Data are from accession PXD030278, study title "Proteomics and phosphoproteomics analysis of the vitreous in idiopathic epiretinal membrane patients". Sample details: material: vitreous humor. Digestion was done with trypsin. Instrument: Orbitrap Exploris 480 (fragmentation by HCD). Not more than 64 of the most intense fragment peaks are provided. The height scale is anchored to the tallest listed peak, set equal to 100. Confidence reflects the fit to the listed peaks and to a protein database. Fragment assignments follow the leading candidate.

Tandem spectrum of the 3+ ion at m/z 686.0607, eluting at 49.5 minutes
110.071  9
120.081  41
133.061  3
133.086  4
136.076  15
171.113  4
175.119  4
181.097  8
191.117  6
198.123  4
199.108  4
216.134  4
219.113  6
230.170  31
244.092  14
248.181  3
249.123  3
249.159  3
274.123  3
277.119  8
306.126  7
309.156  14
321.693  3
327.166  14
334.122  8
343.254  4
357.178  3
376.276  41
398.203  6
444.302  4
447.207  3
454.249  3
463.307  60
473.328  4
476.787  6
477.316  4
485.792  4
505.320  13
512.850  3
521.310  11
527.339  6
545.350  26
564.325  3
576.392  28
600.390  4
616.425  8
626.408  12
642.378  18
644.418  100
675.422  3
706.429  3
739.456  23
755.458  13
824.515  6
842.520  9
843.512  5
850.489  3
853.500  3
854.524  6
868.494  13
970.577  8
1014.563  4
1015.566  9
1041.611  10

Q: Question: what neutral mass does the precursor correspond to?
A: Subtract 1.00728 from the m/z and multiply the result by 3: 2055.160 Da.

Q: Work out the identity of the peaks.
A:
y1 376.276
y2 463.307
y3 576.392
y4 739.456
y5 868.494
y6 1015.566
b1 343.254
b2 444.302
b3 545.350
b4 644.418
b6 842.520
b7 970.577
b8 1041.611
y5-H2O 850.489
b3-H2O 527.339
b4-H2O 626.408
b6-H2O 824.515
a4 616.425
internal-PT-CO 171.113
internal-PT-H2O 181.097
internal-AF-CO 191.117
internal-PT 199.108
internal-AF 219.113
internal-FE-CO 249.123
internal-FE 277.119
internal-PTQ-H2O 309.156
internal-PTQ 327.166
internal-PTQA 398.203
F immonium 120.081
Y immonium 136.076
whole tag 230.170

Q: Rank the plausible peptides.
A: [TMT6plex]-LTTVPTQAFEYLSK[TMT6plex], 99%

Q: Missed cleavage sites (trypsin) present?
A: Missed cleavages: none.

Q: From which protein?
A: Leucine-rich repeat-containing protein 4B (LRRC4B, Q9NT99), residues 146 to 159.